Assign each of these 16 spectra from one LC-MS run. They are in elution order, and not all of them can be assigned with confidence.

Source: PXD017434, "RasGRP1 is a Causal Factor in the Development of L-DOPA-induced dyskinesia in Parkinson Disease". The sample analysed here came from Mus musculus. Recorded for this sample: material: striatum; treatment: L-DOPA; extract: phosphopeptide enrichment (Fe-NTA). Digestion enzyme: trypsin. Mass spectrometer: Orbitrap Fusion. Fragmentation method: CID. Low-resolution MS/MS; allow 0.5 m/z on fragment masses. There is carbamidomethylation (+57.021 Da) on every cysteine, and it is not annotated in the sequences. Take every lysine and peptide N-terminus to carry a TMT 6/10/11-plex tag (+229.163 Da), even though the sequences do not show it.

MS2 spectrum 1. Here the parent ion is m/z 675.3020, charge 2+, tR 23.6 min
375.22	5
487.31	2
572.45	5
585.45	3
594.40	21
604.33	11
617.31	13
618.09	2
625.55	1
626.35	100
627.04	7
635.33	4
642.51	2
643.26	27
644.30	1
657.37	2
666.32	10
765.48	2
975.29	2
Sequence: S[Phospho]TSM[Oxidation]QDTVR
Confidence in the match: 0.40
Other possibilities: STS[Phospho]M[Oxidation]QDTVR 0.35; ST[Phospho]SM[Oxidation]QDTVR 0.15
Positional isomers that this scan does not fully resolve.
Peak identities (best match): y3 (375.22); b3-H3PO4 (487.31); b3 (585.45); parent-H3PO4^2 (626.35); parent-H2O^2 (666.32); b6 (975.29)

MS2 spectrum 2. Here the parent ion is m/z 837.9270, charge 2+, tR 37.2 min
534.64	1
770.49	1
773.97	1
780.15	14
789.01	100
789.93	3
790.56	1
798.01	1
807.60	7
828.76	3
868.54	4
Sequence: RSS[Phospho]LDGSESAK
Confidence in the match: 0.30
Other possibilities: RS[Phospho]SLDGSESAK 0.30
Positional isomers that this scan does not fully resolve.
Peak identities (best match): b5-H3PO4 (770.49); parent-H3PO4^2 (789.01); y6 (807.60); b5 (868.54)

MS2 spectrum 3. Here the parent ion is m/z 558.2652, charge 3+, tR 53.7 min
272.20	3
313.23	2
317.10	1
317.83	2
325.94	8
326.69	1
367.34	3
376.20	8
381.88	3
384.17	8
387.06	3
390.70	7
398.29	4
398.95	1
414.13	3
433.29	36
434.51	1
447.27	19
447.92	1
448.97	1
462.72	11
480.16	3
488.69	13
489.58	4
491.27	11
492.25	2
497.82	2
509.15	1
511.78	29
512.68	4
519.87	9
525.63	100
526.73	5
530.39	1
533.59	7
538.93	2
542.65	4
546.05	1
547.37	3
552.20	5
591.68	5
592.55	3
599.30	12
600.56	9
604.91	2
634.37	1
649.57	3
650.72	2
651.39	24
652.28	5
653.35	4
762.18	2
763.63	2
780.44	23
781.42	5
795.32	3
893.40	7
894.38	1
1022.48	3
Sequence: HYS[Phospho]PVECDK
Confidence in the match: 0.99
Molecular formula: C64[13C]8H112N15[15N]2O24PS
Precursor error: +0.2 ppm
Share of listed intensity explained: 69%
Bond coverage: 6 of 8
Residues the ladder does not order: Y2-S3, P4-V5
Peak identities: b1 (367.34); y1 (376.20); y4^2 (390.70); b5-H3PO4^2 (398.29); b5^2 (447.27); b6-H3PO4^2 (462.72); y6^2 (488.69); y2 (491.27); y2+i (492.25); b6^2 (511.78); parent-H3PO4^3 (525.63); b7-H3PO4^2 (542.65); b7^2 (591.68); b3-H3PO4 (599.30); b8-H3PO4^2 (600.56); y3 (651.39); y3+i (652.28); y4 (780.44); y4+i (781.42); b5-H3PO4 (795.32); b5 (893.40); b5+i (894.38); b6 (1022.48)

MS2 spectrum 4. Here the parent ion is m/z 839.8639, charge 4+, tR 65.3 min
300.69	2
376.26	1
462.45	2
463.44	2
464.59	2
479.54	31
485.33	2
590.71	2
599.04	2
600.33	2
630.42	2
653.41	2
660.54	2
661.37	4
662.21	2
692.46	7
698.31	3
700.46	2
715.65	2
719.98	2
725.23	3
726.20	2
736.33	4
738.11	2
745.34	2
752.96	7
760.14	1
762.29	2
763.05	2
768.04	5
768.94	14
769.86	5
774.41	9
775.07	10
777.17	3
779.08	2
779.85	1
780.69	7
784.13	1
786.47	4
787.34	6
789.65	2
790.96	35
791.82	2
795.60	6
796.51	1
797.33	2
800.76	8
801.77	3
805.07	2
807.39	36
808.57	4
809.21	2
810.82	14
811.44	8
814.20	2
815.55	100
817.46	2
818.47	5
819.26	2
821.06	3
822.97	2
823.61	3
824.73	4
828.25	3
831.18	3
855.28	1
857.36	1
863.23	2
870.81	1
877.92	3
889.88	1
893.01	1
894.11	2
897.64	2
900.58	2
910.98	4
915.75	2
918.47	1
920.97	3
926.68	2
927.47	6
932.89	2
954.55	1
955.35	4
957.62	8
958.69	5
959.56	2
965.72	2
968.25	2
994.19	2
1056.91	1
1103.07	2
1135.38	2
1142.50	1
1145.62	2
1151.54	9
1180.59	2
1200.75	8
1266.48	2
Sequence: DTDS[Phospho]TGS[Phospho]PDRDGMQPSPHEPPYHSK
Confidence in the match: 0.35
Other possibilities: DT[Phospho]DSTGS[Phospho]PDRDGMQPSPHEPPYHSK 0.30; DTDST[Phospho]GS[Phospho]PDRDGMQPSPHEPPYHSK 0.15; DTDS[Phospho]T[Phospho]GSPDRDGMQPSPHEPPYHSK 0.10
Positional isomers that this scan does not fully resolve.
Peak identities (best match): y6^2 (479.54); b11-H3PO4^2 (719.98); b11^2 or y18^3 (768.94); b12^2 (797.33); y20-H3PO4^3 (810.82); b5-H2O (811.44); parent-H3PO4^4 (815.55); b14-H3PO4^2 (877.92); y14^2 (910.98); b7-H3PO4 (955.35); y6 (957.62); y6+i (958.69); b19-H3PO4^2 (1151.54)

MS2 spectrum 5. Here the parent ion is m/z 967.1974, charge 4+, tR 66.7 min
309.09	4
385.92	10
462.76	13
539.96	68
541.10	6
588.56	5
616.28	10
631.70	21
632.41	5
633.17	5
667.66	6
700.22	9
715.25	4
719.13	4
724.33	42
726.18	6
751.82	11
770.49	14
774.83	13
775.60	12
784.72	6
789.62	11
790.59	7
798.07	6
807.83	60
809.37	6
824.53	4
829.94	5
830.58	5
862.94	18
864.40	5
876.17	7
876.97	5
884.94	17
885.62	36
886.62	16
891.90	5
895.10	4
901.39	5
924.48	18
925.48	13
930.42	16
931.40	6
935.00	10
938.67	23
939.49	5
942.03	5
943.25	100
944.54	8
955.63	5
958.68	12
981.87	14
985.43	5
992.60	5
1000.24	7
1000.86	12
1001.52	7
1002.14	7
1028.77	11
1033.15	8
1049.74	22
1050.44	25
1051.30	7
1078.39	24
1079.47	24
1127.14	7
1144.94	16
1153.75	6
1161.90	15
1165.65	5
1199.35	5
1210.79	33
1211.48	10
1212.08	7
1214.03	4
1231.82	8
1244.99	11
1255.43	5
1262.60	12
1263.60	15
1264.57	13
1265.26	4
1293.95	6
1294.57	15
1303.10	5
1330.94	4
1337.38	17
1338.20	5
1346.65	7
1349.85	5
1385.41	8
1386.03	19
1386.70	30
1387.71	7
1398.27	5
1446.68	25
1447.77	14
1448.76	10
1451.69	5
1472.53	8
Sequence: RDSDMAS[Phospho]HIQQPGGHGNPGPAPSPSPGPGPGPGASER
Confidence in the match: 0.80
Other possibilities: RDS[Phospho]DMASHIQQPGGHGNPGPAPSPSPGPGPGPGASER 0.10; RDSDMASHIQQPGGHGNPGPAPS[Phospho]PSPGPGPGPGASER 0.05
Positional isomers that this scan does not fully resolve.
Peak identities (best match): y8^2 (385.92); y10^2 (462.76); y12^2 (539.96); y6 (616.28); y14^2 (631.70); y16^2 (724.33); y8 (770.49); b12-H3PO4^2 (789.62); y18^2 (807.83); y9-H2O (809.37); y20^2 (884.94); y10 (924.48); y10+i (925.48); b25^3 (930.42); y21^2 (942.03); y12 (1078.39); y26^2 (1144.94); b21-H3PO4^2 (1161.90); y13 (1165.65); b21^2 (1210.79); y14 (1262.60); y28-H2O^2 (1263.60); y16 (1446.68); y16+i (1447.77)

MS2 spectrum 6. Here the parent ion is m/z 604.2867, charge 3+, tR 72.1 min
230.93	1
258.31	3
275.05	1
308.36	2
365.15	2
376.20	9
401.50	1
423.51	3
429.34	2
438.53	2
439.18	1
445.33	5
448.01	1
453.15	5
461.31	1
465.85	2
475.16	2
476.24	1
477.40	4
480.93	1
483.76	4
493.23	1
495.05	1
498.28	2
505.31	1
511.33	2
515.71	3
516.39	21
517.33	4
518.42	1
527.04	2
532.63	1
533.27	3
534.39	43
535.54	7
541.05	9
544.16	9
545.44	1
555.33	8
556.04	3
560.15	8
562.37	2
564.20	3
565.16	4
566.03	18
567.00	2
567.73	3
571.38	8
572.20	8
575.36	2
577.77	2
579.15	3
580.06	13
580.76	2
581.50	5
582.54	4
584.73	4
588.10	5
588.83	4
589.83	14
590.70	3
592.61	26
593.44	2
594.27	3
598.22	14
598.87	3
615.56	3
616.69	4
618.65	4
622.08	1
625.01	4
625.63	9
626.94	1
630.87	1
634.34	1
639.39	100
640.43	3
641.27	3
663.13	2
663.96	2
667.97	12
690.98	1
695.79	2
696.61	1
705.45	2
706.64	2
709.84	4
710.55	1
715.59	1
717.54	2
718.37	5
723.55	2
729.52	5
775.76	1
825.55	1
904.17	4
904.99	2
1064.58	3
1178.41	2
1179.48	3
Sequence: SQS[Phospho]EYCNVGTK
Confidence in the match: 0.75
Other possibilities: S[Phospho]QSEYCNVGTK 0.15; SQSEY[Phospho]CNVGTK 0.10
Positional isomers that this scan does not fully resolve.
Peak identities (best match): y1 (376.20); b2 (445.33); y2 (477.40); b6-H3PO4^2 (483.76); y3-H2O (516.39); y3 (534.39); y3+i (535.54); b7-H3PO4^2 (541.05); b7^2 (589.83); b3-H2O (594.27); b8^2 (639.39); b9^2 (667.97); b10^2 (718.37); b6 (1064.58); b7 (1178.41); b8-H3PO4 (1179.48)

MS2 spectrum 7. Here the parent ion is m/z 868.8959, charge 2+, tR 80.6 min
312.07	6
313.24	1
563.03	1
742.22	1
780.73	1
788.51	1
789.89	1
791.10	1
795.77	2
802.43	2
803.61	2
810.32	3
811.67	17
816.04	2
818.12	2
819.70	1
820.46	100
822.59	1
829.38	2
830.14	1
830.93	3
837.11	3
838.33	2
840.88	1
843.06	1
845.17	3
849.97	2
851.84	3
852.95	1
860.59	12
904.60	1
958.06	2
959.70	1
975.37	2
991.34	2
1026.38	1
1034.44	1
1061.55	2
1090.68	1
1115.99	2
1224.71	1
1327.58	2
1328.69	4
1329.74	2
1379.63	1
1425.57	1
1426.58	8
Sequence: YSS[Phospho]VSNIYSDHR
Confidence in the match: 0.55
Other possibilities: YS[Phospho]SVSNIYSDHR 0.30
Positional isomers that this scan does not fully resolve.
Peak identities (best match): y2 (312.07)

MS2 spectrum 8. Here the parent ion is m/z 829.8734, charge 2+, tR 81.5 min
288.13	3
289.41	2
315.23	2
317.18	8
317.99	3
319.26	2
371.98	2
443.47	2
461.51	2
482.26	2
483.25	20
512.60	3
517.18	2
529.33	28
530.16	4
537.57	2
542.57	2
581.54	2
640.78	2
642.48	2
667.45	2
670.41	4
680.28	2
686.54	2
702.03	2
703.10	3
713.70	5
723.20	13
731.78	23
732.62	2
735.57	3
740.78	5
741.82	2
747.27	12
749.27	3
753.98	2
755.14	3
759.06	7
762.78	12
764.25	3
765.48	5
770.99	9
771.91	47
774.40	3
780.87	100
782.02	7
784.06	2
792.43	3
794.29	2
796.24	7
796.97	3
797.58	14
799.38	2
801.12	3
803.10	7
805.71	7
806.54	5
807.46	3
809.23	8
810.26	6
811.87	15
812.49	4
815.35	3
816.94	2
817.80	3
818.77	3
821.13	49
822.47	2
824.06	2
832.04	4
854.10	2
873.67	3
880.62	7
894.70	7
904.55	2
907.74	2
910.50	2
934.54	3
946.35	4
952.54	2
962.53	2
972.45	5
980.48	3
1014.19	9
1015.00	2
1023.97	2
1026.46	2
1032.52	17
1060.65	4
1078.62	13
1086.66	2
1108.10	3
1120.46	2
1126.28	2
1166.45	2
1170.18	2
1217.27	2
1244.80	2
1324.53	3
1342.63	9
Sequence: SPS[Phospho]PSPTS[Phospho]PGSLR
Confidence in the match: 0.90
Other possibilities: SPS[Phospho]PSPT[Phospho]SPGSLR 0.05
Positional isomers that this scan does not fully resolve.
Molecular formula: C61[13C]4H110N17[15N]O28P2
Precursor error: +0.3 ppm
Share of listed intensity explained: 46%
Bond coverage: 5 of 12
Residues the ladder does not order: P2-S3, P4-S5, T7-S8, P9-R13
Peak identities (best match): a1 (289.41); b1 (317.18); b3-H3PO4 (483.25); y5 (529.33); y5+i (530.16); b3 (581.54); b5-H3PO4 (667.45); b5-H2O (747.27); b5 (765.48); parent-H3PO4^2 (780.87); y7 (797.58); parent-H2O^2 (821.13); y10-H3PO4 (980.48); b8-H3PO4 (1032.52); y10-H2O (1060.65); y10 (1078.62); y12-H3PO4 (1244.80); y12-H2O (1324.53); y12 (1342.63)

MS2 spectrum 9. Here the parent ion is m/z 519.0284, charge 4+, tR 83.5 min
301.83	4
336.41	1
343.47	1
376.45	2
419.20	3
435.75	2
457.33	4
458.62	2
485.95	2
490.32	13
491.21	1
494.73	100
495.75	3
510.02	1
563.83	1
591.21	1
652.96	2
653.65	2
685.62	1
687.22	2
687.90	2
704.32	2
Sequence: EMTLDQKS[Phospho]PEK
Confidence in the match: 0.99
Molecular formula: C78[13C]12H153N17[15N]3O30PS
Precursor error: +0.6 ppm
Share of listed intensity explained: 82%
Bond coverage: 4 of 10
Residues the ladder does not order: E1-M2, T3-L4, Q6-S8, P9-K11
Peak identities: y3^2 (301.83); y6^3 (419.20); y7^3 (457.33); b2 (490.32); b2+i (491.21); parent-H3PO4^4 (494.73)

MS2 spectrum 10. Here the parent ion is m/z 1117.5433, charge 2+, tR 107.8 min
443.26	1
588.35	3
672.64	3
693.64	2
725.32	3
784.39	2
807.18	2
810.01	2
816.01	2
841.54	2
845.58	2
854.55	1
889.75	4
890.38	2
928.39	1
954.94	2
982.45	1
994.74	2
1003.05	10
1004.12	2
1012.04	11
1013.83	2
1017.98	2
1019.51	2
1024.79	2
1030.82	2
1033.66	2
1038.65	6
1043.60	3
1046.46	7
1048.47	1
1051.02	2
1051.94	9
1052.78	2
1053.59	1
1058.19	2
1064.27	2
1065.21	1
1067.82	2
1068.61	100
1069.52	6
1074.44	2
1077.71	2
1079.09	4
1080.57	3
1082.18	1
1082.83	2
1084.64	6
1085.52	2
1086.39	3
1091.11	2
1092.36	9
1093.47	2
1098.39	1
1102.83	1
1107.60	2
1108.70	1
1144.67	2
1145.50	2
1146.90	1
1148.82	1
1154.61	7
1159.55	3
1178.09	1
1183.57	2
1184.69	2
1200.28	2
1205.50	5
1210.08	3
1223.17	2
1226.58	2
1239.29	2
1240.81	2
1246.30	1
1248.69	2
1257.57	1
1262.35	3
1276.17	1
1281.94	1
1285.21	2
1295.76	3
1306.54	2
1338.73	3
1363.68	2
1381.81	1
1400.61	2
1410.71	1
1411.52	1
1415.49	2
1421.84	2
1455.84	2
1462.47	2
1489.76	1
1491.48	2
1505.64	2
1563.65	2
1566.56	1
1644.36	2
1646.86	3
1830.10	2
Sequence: SGQAS[Phospho]PSRPESPRPPFDL
Confidence in the match: 0.60
Other possibilities: SGQASPS[Phospho]RPESPRPPFDL 0.20; S[Phospho]GQASPSRPESPRPPFDL 0.05
Positional isomers that this scan does not fully resolve.
Peak identities (best match): y5 (588.35); b17-H3PO4^2 (1003.05); b17^2 (1051.94); parent-H3PO4^2 (1068.61); b8 (1080.57); y10 (1154.61); b9-H2O (1159.55); b11-H3PO4 (1295.76); b10 (1306.54); b13 (1646.86)

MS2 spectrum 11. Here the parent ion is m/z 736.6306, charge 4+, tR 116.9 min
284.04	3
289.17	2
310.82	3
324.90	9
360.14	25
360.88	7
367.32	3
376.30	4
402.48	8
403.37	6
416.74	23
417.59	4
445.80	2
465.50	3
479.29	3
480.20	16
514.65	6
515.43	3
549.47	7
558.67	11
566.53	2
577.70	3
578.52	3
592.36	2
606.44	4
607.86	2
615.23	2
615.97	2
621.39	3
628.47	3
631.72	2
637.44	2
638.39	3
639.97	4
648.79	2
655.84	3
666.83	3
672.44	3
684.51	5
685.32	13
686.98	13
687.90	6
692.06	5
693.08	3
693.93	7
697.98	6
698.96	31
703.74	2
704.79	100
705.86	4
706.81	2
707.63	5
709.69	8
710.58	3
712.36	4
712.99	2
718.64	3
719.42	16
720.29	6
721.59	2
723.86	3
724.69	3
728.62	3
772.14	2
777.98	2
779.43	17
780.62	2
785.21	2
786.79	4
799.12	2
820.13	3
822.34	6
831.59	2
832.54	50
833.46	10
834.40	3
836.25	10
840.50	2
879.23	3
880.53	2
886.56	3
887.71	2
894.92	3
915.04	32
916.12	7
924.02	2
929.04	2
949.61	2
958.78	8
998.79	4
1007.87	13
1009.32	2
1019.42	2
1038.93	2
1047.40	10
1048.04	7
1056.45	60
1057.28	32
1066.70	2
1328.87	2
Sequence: HIPAALPVSGTLSSSNPDLLQS[Phospho]HHR
Confidence in the match: 0.45
Other possibilities: HIPAALPVSGTLSSS[Phospho]NPDLLQSHHR 0.30; HIPAALPVSGTLSS[Phospho]SNPDLLQSHHR 0.15; HIPAALPVSGTLS[Phospho]SSNPDLLQSHHR 0.10
Positional isomers that this scan does not fully resolve.
Peak identities (best match): b4^2 (324.90); b5^2 (360.14); b1 (367.32); b6^2 (416.74); b2 (480.20); b9^2 or y15-H3PO4^3 (558.67); b12-H2O^2 or b12-NH3^2 (685.32); y12-H3PO4^2 (686.98); b12^2 (693.93); y19^3 (704.79); b5 (719.42); b5+i (720.29); y13^2 (779.43); b6 (832.54); b6+i (833.46); y14^2 (836.25); y15^2 (886.56); y16^2 (915.04); y17^2 or y18-H3PO4^2 (958.78); y18^2 or y19-H3PO4^2 (1007.87); y19-H2O^2 (1047.40); y19^2 (1056.45)

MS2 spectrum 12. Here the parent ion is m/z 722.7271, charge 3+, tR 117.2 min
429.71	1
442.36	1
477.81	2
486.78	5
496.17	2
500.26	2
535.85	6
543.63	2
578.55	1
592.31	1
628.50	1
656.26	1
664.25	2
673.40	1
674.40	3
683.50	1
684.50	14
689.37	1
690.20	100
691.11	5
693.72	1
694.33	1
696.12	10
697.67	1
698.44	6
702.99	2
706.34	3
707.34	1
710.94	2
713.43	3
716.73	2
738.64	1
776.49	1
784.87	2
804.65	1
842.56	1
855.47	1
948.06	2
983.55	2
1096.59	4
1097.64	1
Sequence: SNS[Phospho]KDIQNLSVGLPR
Confidence in the match: 0.60
Other possibilities: S[Phospho]NSKDIQNLSVGLPR 0.40
Positional isomers that this scan does not fully resolve.
Peak identities (best match): b5-H3PO4^2 (486.78); b3-H3PO4 (500.26); b5^2 (535.85); b8-H3PO4^2 (664.25); parent-H3PO4^3 (690.20); b8^2 (713.43); parent-H2O^3 (716.73); y12^2 (784.87); y10 (1096.59); y10+i (1097.64)

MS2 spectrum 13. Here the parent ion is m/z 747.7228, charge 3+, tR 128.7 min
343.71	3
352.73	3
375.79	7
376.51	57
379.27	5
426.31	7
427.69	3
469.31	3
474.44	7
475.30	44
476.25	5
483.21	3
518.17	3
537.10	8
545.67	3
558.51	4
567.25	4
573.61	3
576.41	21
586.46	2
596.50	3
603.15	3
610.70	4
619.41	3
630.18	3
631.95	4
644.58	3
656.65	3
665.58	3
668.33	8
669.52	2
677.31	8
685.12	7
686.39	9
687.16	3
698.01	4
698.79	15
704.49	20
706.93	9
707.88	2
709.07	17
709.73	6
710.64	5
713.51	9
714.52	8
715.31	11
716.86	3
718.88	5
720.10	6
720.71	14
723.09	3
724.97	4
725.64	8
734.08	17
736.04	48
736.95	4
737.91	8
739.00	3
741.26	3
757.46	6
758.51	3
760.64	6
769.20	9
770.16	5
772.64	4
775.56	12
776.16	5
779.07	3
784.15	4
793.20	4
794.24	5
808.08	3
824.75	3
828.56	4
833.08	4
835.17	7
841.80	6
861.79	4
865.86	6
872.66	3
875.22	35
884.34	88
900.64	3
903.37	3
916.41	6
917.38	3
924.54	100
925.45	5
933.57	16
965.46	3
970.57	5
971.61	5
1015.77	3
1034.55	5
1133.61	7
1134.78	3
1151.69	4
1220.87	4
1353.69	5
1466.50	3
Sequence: GQGTAS[Phospho]PGSVSDLAQTVK
Confidence in the match: 0.85
Other possibilities: GQGT[Phospho]ASPGSVSDLAQTVK 0.10
Positional isomers that this scan does not fully resolve.
Molecular formula: C86[13C]8H160N23[15N]2O35P
Precursor error: +0.5 ppm
Share of listed intensity explained: 56%
Bond coverage: 8 of 17
Residues the ladder does not order: G1-G8, S9-V10, S11-D12
Peak identities (best match): y1 (376.51); y2 (475.30); y2+i (476.25); y3 (576.41); b12-H2O^2 (668.33); b12^2 (677.31); y4-H2O (686.39); y4 (704.49); y12-H2O^2 (706.93); b6-H3PO4 (713.51); parent-H3PO4^3 (715.31); b14-H3PO4^2 (720.71); b13^2 (734.08); b14^2 (769.20); y5 (775.56); b16-H2O^2 (875.22); b16^2 or b17-H3PO4^2 (884.34); b17-H2O^2 (924.54); b17^2 (933.57); b8 (965.46); b10 (1151.69); b12 (1353.69)

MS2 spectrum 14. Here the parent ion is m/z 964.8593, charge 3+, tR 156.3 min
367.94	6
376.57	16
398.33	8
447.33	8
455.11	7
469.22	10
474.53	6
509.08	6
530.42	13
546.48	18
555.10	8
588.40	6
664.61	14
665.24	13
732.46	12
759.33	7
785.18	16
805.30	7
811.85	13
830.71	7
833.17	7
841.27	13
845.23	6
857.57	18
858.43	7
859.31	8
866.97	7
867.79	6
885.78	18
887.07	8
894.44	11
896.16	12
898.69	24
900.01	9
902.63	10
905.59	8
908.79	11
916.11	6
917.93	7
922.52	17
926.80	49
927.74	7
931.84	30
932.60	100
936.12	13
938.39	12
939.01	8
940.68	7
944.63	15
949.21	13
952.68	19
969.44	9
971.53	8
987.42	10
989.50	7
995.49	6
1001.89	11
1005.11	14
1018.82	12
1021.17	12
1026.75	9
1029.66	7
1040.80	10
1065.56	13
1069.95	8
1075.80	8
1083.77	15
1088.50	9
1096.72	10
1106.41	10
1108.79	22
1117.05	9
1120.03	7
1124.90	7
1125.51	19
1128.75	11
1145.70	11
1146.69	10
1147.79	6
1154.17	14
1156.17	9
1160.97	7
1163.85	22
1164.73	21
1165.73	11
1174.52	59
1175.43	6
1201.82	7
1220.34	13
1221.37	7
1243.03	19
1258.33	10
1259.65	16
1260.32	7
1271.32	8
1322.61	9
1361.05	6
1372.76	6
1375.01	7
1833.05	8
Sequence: GS[Phospho]LPPAALEPQTTVIHNPVDGIK
Confidence in the match: 0.90
Molecular formula: C121[13C]8H213N30[15N]2O40P
Precursor error: -0.1 ppm
Share of listed intensity explained: 34%
Bond coverage: 9 of 22
Residues the ladder does not order: G1-S2, P5-E9, P10-I15, H16-N17, P18-V19, G21-I22
Peak identities: y1 (376.57); y3 (546.48); y8^2 (555.10); b4 (664.61); y6 (857.57); y6+i (858.43); b7-H2O (885.78); parent-H3PO4^3 (932.60); b16-H2O^2 (952.68); b17^2 (1018.82); y19-H2O^2 (1106.41); y8 (1108.79); b19^2 (1117.05); b20-H3PO4^2 (1125.51); b9 (1145.70); b9+i (1146.69); y20^2 (1163.85); b20^2 (1174.52); y21^2 (1220.34); b22^2 (1259.65)

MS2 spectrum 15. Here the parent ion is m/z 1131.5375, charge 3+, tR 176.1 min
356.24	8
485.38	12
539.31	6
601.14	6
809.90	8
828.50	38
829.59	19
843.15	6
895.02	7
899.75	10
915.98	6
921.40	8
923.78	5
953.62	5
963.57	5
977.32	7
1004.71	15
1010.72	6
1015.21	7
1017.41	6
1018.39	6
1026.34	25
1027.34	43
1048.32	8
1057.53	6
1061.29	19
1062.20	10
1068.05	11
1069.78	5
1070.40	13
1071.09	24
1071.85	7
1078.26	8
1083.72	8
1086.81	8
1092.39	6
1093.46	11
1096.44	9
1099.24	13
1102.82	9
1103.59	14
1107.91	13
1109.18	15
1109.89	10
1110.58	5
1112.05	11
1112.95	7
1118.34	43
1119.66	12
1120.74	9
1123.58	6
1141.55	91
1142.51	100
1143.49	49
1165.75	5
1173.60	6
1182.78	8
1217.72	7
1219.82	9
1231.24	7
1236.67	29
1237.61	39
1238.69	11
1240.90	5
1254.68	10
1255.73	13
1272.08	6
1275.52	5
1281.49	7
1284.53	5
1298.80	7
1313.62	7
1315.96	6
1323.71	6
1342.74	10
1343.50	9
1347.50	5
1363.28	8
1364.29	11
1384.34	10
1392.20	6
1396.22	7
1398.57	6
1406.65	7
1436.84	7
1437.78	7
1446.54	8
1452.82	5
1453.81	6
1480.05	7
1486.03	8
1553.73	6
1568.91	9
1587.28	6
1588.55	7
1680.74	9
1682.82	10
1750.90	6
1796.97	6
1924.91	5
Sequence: ATT[Phospho]PQLTDVSEDLDQQSLPSEPEEALNR
Confidence in the match: 0.65
Other possibilities: AT[Phospho]TPQLTDVSEDLDQQSLPSEPEEALNR 0.15
Positional isomers that this scan does not fully resolve.
Peak identities (best match): b3-H3PO4 (485.38); y7 (828.50); y7+i (829.59); b6 (921.40); b15-H2O^2 (953.62); b17-H2O^2 (1061.29); parent-H3PO4^3 (1099.24); b8-H2O or y20-H2O^2 (1119.66); y10-H2O (1123.58); y10 (1141.55); b9 or y22^2 (1236.67); y11-NH3 (1237.61); y11-NH3+i (1238.69); y11 (1254.68); b23-H3PO4^2 (1347.50); b23^2 (1396.22); b13 (1680.74)

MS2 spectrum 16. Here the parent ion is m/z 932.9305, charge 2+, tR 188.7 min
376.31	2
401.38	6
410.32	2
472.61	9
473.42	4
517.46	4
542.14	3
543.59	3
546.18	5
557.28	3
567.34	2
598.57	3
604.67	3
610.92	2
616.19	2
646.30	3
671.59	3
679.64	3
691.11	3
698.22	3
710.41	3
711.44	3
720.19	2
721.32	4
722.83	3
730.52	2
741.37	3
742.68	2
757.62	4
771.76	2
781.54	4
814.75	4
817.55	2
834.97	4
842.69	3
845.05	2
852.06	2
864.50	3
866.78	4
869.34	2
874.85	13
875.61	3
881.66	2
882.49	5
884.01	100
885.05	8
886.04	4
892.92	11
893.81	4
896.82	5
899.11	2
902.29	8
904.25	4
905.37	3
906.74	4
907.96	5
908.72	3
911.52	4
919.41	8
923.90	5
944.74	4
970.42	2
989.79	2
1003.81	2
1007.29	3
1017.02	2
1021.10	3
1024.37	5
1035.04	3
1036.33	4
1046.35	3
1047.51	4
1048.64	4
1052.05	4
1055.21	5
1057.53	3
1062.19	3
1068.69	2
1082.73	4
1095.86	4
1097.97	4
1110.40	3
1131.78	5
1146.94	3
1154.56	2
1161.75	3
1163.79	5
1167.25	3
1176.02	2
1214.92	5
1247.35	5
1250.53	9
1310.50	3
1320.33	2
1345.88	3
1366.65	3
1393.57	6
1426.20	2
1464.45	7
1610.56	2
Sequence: SMS[Phospho]SAFCSLLAPER
Confidence in the match: 0.50
Other possibilities: S[Phospho]MSSAFCSLLAPER 0.30; SMSS[Phospho]AFCSLLAPER 0.05
Positional isomers that this scan does not fully resolve.
Peak identities (best match): y3 (401.38); b3-H3PO4 (517.46); y5-H2O (567.34); parent-H3PO4^2 (884.01); b6-H2O (902.29); y11 (1250.53); b11-H3PO4 (1366.65); b10 (1393.57)